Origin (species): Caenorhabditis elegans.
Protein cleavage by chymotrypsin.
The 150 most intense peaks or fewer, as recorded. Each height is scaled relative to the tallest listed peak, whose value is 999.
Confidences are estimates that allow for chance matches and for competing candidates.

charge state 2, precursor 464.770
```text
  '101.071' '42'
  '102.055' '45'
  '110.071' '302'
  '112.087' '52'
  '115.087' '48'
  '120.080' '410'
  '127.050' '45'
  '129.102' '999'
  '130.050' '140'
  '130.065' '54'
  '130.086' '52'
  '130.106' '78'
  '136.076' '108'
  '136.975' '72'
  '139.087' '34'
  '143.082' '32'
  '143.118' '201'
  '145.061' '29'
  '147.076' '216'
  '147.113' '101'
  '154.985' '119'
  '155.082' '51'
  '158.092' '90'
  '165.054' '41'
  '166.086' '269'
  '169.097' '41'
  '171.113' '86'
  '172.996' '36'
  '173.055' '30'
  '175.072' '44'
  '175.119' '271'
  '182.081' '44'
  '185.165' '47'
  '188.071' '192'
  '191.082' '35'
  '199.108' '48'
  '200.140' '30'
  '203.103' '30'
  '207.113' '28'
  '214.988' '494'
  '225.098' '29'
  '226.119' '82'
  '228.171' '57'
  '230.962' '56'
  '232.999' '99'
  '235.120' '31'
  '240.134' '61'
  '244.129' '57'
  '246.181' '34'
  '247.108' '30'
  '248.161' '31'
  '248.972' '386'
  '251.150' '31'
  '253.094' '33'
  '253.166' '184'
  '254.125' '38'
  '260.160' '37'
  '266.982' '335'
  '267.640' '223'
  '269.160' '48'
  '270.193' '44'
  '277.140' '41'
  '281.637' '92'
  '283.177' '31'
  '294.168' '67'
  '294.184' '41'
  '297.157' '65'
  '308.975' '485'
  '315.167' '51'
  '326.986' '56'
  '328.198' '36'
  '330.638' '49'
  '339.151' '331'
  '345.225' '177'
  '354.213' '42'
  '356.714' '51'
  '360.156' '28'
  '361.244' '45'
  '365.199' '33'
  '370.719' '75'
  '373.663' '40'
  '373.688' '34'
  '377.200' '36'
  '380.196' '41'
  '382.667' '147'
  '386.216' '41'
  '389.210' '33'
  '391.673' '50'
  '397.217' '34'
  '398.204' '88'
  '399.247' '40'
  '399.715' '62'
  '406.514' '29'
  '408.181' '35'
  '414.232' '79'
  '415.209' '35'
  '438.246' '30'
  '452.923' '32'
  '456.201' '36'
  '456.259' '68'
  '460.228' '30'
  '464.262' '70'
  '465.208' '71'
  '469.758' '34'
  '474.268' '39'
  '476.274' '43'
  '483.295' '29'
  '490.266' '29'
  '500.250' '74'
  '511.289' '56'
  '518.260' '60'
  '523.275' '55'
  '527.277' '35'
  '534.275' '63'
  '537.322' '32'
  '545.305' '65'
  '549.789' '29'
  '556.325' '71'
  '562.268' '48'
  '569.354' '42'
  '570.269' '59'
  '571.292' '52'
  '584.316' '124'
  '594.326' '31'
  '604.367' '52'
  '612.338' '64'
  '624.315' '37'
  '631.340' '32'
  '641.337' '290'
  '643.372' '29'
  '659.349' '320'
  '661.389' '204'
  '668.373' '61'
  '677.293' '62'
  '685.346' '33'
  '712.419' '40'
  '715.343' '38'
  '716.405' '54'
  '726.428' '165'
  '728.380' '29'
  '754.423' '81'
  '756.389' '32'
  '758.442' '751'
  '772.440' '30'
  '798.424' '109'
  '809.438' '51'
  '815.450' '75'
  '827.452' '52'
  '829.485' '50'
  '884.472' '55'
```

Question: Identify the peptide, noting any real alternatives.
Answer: {"IRNAEGIR": "99%"}

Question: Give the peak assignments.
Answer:
ion	m/z
immonium E	102.055
immonium R-NH3	112.087
y1-NH3	158.092
y1	175.119
b2-NH3	253.166
b2	270.193
y3-NH3	328.198
y3	345.225
y7-NH3 2+	399.715
b4-NH3	438.246
parent-NH3 2+	456.259
y4	474.268
y5	545.305
a5	556.325
b5	584.316
b6-NH3	624.315
b6	641.337
y6	659.349
a7	726.428
b7	754.423
y7-NH3	798.424
y7	815.450

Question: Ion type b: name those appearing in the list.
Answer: b2, b5, b6 and b7.